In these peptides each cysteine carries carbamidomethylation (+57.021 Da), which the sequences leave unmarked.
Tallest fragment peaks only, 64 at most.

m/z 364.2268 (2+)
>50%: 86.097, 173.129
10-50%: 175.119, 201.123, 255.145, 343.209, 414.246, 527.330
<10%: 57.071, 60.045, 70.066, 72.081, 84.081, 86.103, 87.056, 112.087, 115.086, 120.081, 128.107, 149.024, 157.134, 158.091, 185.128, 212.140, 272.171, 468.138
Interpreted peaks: a1 = 60.045 | immonium P = 70.066 | immonium L/I = 86.097 | immonium R-NH3 = 112.087 | int. LA-CO = 157.134 | y1-NH3 = 158.091 | a2 = 173.129 | y1 = 175.119 | int. LA = 185.128 | b2 = 201.123 | y2-NH3 = 255.145 | y2 = 272.171 | y3 = 343.209 | y4 = 414.246 | y5 = 527.330
Peptide: SLLAAPR
Certainty: 0.95
Could also be: none found
Formula: C32H58N10O9
Theoretical neutral mass: 726.4388 Da
Order not shown by the fragments: S1-L2

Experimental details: This one is from Microbacterium sp. LEw-1055. The sample: strain: Viu22. The proteins were cleaved with trypsin. The data come from Q Exactive HF.